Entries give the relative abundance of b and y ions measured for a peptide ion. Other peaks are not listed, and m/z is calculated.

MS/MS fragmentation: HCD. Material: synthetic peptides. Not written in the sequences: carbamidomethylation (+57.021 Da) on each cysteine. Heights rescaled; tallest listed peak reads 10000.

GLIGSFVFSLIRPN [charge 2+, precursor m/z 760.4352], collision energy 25
133.0608 : 1429 y1
171.1128 : 1946 b2
230.1135 : 8984 y2
284.1969 : 1155 b3
341.2183 : 1428 b4
386.2146 : 5552 y3
499.2987 : 3718 y4
612.3828 : 2180 y5
699.4148 : 5117 y6
846.4832 : 10000 y7
945.5516 : 5586 y8
1092.6200 : 2771 y9
1179.6521 : 1770 y10
1236.6736 : 5845 y11
1290.7568 : 2478 b12

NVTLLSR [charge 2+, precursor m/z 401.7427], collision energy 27
175.1190 : 309 y1
214.1186 : 1372 b2
244.6632 : 36 y4 2+
262.1510 : 489 y2
295.1870 : 54 y5 2+
315.1663 : 227 b3
375.2350 : 1171 y3
488.3191 : 1676 y4
541.3344 : 17 b5
589.3668 : 10000 y5
688.4352 : 193 y6

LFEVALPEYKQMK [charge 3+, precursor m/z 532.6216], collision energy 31
136.0755 : 1558 Imm-Y
147.1128 : 637 y1
261.1598 : 2993 b2
278.1533 : 419 y2
349.1887 : 254 y5 2+
390.2024 : 941 b3
406.2119 : 425 y3
462.2364 : 7075 y7 2+
489.2708 : 186 b4
518.7784 : 1678 y8 2+
534.3068 : 532 y4
554.2970 : 1490 y9 2+
560.3079 : 327 b5
603.8312 : 1736 y10 2+
659.8557 : 476 b11 2+
668.3525 : 2271 y11 2+
697.3702 : 1093 y5
741.8867 : 1016 y12 2+
826.4128 : 632 y6
923.4655 : 10000 y7
1036.5496 : 904 y8
1107.5867 : 1265 y9
1206.6552 : 198 y10

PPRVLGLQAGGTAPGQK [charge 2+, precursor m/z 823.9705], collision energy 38
147.1128 : 1974 y1
275.1714 : 1132 y2
332.1928 : 2747 y3
351.2139 : 910 b3
429.2456 : 10000 y4
431.2689 : 1440 b8 2+
466.7874 : 789 b9 2+
500.2827 : 977 y5
563.3664 : 602 b5
620.3879 : 583 b6
715.3734 : 464 y8
733.4719 : 1436 b7
775.4441 : 423 y16 2+
861.5305 : 1271 b8
932.5676 : 482 b9
989.5891 : 844 b10
1046.6106 : 983 b11
1147.6582 : 1698 b12
1218.6953 : 3005 b13
1372.7695 : 968 b15

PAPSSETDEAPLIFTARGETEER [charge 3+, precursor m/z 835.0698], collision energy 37
169.0972 : 6143 b2
175.1190 : 8120 y1
304.1616 : 7866 y2
353.1819 : 532 b4
474.2307 : 692 y8 2+
534.2518 : 2703 y4
598.2888 : 607 y10 2+
720.3159 : 2703 y6
759.8992 : 7993 y13 2+
795.4177 : 8867 y14 2+
859.9390 : 10000 y15 2+
876.4170 : 872 y7
917.4525 : 5942 y16 2+
967.9763 : 7627 y17 2+
1032.4977 : 2888 y18 2+
1076.0137 : 5142 y19 2+
1119.5297 : 8096 y20 2+
1168.0560 : 2783 y21 2+
1195.5477 : 854 b12
1195.5702 : 854 y10
1203.5746 : 635 y22 2+
1518.7911 : 775 y13

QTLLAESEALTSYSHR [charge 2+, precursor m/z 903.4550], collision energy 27
175.1190 : 1899 y1
230.1135 : 3252 b2
312.1779 : 1155 y2
343.1976 : 3401 b3
399.2099 : 1934 y3
456.2816 : 2472 b4
527.3188 : 1810 b5
562.2732 : 1995 y4
640.2993 : 634 y11 2+
649.3052 : 3867 y5
656.3614 : 1030 b6
732.3599 : 1821 y13 2+
743.3934 : 819 b7
750.3529 : 6655 y6
788.9019 : 3779 y14 2+
839.4258 : 1367 y15 2+
863.4370 : 4309 y7
872.4360 : 838 b8
934.4741 : 4465 y8
943.4731 : 1324 b9
1056.5571 : 683 b10
1063.5167 : 3445 y9
1150.5487 : 8101 y10
1279.5913 : 7925 y11
1350.6284 : 10000 y12
1463.7125 : 4204 y13
1576.7965 : 1730 y14

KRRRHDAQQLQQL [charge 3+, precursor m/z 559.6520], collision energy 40
132.1019 : 4050 y1
260.1605 : 1449 y2
425.2494 : 6362 b6 2+
524.7972 : 1940 b8 2+
588.8265 : 10000 b9 2+
645.3685 : 7456 b10 2+
709.3978 : 8237 b11 2+

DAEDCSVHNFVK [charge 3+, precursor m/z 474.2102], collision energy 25
147.1128 : 1135 y1
187.0713 : 3003 b2
246.1812 : 339 y2
316.1139 : 340 b3
322.6794 : 326 y5 2+
372.2136 : 474 y6 2+
393.2496 : 249 y3
415.7296 : 660 y7 2+
431.1409 : 30 b4
495.7449 : 2490 y8 2+
507.2926 : 778 y4
553.2584 : 6426 y9 2+
617.7797 : 10000 y10 2+
644.3515 : 1296 y5
653.2982 : 1088 y11 2+
743.4199 : 427 y6
830.4519 : 780 y7
990.4825 : 195 y8
1105.5095 : 29 y9

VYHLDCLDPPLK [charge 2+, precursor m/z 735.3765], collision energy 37
147.1128 : 901 y1
260.1969 : 553 y2
263.1390 : 70 b2
357.2496 : 2510 y3
394.6734 : 41 b6 2+
400.1979 : 3770 b3
454.3024 : 10000 y4
508.7289 : 104 b8 2+
513.2820 : 396 b4
557.2553 : 55 b9 2+
569.3293 : 120 y5
604.3106 : 156 y10 2+
628.3090 : 500 b5
788.3396 : 406 b6
842.4440 : 151 y7
901.4236 : 151 b7
957.4710 : 393 y8
1016.4506 : 910 b8
1070.5551 : 398 y9
1113.5034 : 56 b9
1207.6140 : 119 y10

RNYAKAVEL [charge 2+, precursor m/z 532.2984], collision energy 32
132.1019 : 1722 y1
261.1445 : 1855 y2
271.1513 : 364 b2
317.1770 : 550 b5 2+
352.6956 : 7271 b6 2+
360.2129 : 625 y3
402.2298 : 5972 b7 2+
434.2146 : 1292 b3
466.7511 : 3083 b8 2+
505.2518 : 9282 b4
559.3450 : 374 y5
630.3821 : 151 y6
633.3467 : 10000 b5
704.3839 : 8965 b6
803.4523 : 7100 b7
932.4948 : 995 b8

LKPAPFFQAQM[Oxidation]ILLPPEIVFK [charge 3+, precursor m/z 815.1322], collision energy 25
242.1863 : 1146 b2
294.1812 : 114 y2
410.2762 : 165 b4
415.2445 : 1846 y7 2+
564.8137 : 231 b10 2+
638.3314 : 2211 b11 2+
658.3884 : 153 y11 2+
694.8734 : 2688 b12 2+
732.4291 : 403 y6
751.4154 : 2426 b13 2+
801.4658 : 258 b7
807.9575 : 1763 b14 2+
829.4818 : 10000 y7
929.5244 : 1096 b8
942.5659 : 2827 y8
1000.5615 : 307 b9
1017.5603 : 364 y17 2+
1055.6499 : 2241 y9
1101.6052 : 1069 y19 2+
1128.6200 : 381 b10
1168.7340 : 762 y10
1275.6554 : 205 b11
1388.7395 : 193 b12
1614.9076 : 333 b14

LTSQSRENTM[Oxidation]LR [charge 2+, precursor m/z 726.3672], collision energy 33
175.1190 : 10000 y1
215.1390 : 3162 b2
288.2030 : 2274 y2
435.2384 : 532 y3
511.7560 : 596 y8 2+
619.3013 : 550 y10 2+
650.3290 : 2175 y5
673.3628 : 6860 b6
779.3716 : 1846 y6
802.4053 : 2251 b7
916.4483 : 2063 b8
1017.4960 : 783 b9
1164.5314 : 1580 b10
1277.6155 : 1298 b11

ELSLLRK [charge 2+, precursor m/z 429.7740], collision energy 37
147.1128 : 1224 y1
243.1339 : 254 b2
265.1947 : 671 y4 2+
303.2139 : 1462 y2
308.7107 : 912 y5 2+
330.1660 : 64 b3
365.2527 : 74 y6 2+
416.2980 : 4478 y3
529.3820 : 2625 y4
616.4141 : 10000 y5
712.4352 : 252 b6
729.4981 : 473 y6

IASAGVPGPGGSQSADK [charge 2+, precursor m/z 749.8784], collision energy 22
147.1128 : 87 y1
185.1284 : 91 b2
262.1397 : 85 y2
272.1605 : 109 b3
343.1976 : 119 b4
400.2191 : 453 b5
420.2089 : 66 y4
499.2875 : 4167 b6
500.7383 : 918 y11 2+
550.2725 : 126 y12 2+
596.3402 : 123 b7
614.3018 : 223 y14 2+
653.3617 : 133 b8
657.8179 : 471 y15 2+
693.3364 : 113 y16 2+
846.3952 : 229 y9
903.4166 : 273 y10
1000.4694 : 10000 y11
1099.5378 : 137 y12
1156.5593 : 386 y13
1314.6284 : 106 y15